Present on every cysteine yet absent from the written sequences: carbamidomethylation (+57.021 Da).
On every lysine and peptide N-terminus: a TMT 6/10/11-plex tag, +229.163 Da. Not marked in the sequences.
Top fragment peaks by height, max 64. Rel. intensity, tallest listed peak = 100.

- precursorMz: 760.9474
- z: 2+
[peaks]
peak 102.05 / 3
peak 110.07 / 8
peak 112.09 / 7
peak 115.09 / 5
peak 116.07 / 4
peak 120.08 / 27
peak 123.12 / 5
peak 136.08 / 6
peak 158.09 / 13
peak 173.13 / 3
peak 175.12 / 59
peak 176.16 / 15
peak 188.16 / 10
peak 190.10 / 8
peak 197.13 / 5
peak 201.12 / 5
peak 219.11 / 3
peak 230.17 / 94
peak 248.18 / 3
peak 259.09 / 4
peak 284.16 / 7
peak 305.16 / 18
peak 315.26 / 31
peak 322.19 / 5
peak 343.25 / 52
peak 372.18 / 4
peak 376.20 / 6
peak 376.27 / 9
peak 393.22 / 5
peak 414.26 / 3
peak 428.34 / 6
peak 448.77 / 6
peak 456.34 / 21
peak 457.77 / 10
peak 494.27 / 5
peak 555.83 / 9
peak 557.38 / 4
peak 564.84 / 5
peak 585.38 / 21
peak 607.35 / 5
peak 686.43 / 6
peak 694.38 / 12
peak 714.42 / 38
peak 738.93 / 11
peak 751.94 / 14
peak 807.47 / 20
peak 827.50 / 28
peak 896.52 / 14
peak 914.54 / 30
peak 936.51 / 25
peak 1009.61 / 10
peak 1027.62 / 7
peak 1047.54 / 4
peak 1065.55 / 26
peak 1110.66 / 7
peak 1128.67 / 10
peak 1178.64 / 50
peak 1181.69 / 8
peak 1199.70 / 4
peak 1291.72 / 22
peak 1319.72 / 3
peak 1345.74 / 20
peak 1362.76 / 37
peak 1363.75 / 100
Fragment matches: {"102.05": "imm. E", "112.09": "imm. R-NH3", "120.08": "imm. F", "158.09": "y1-NH3", "173.13": "int IS-CO", "175.12": "y1", "201.12": "int IS", "219.11": "int AF", "230.17": "intact tag", "259.09": "int EE", "305.16": "y2-NH3", "315.26": "a1", "322.19": "y2", "343.25": "b1", "372.18": "int LEE", "376.20": "y3-NH3", "393.22": "y3", "428.34": "a2", "456.34": "b2", "494.27": "y4", "557.38": "a3", "585.38": "b3", "607.35": "y5", "686.43": "a4", "694.38": "y6", "714.42": "b4", "751.94": "precursor-H2O^2", "807.47": "y7", "827.50": "b5", "896.52": "b6-H2O", "914.54": "b6", "936.51": "y8", "1009.61": "b7-H2O", "1027.62": "b7", "1047.54": "y9-H2O", "1065.55": "y9", "1110.66": "b8-H2O", "1128.67": "b8", "1178.64": "y10", "1181.69": "b9-H2O", "1199.70": "b9"}
Top candidate: LLEEISLTAFR (99%)
Modified residues: only the fixed ones | Molecular formula: C67[13C]4H118N15[15N]O20 | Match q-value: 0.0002 | Species: Nematostella vectensis | Precursor neutral mass: 1519.880 Da

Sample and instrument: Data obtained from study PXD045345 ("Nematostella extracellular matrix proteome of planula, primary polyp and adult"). Organism of origin: Nematostella vectensis. The sample: material: decellularized mesoglea (extracellular matrix). The peptides come from proteins digested with trypsin. Instrument of acquisition: Q Exactive.